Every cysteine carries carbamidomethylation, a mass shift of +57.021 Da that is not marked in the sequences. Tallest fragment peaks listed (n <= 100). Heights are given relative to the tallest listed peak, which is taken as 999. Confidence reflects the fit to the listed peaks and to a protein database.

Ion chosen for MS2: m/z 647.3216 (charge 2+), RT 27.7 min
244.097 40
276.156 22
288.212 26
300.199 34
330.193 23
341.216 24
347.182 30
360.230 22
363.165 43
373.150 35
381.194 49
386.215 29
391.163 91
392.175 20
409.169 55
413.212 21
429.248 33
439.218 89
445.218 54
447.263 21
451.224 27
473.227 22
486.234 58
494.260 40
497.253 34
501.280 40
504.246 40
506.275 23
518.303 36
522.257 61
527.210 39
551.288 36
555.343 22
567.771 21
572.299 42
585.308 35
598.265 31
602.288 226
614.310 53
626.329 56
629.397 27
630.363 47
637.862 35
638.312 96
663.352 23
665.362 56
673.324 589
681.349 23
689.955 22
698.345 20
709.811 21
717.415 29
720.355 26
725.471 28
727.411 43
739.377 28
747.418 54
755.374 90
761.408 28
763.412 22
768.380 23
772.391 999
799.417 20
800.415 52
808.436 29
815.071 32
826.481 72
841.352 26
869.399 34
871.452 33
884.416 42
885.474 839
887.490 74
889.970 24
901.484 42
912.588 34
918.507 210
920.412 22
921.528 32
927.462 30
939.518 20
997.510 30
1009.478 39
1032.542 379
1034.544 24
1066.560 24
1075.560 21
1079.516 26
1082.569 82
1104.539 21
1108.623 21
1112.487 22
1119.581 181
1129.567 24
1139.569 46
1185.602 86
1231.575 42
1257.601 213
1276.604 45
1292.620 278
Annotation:
m/z 276.156: y2 +EK
m/z 439.218: y3 +Y
m/z 602.288: y4 +Y
m/z 673.324: y5 +A
m/z 772.391: y6 +V
m/z 885.474: y7 +I
m/z 1032.542: y8 +F
m/z 1119.581: y9 +S
m/z 409.169: b4
m/z 522.257: b5 +I
m/z 755.374: y6-17
m/z 551.288: y9-18^2+
m/z 244.097: b3-18
m/z 391.163: b4-18
m/z 504.246: b5-18
m/z 494.260: a5
m/z 638.312: p-18^2+
m/z 360.230: internal-FIV
m/z 447.263: internal-SFIV
Plausible peptides:
- SSSFIVAYYEK: 0.99
PTMs: none; Molecular formula: C61H88N12O19; Theoretical neutral mass: 1292.6289 Da; Matched intensity: 54%; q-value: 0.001; Observed mass: 1292.629 Da; Specificity: one end was not made by the enzyme; Order taken from the database: E10-K11

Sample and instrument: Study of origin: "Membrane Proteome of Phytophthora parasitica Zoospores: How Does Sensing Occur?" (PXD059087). This sample is of Phytophthora nicotianae origin. Sample details: material: zoospore flagella membrane fraction; time: zoospore stage; medium: V8 liquid medium, then 2% water agar for 7 days, zoospores released in water; extract: membrane-enriched (Mem-PER), SDS-PAGE gel band in-gel tryptic digest. Digestion was done with trypsin. Source instrument: timsTOF Pro.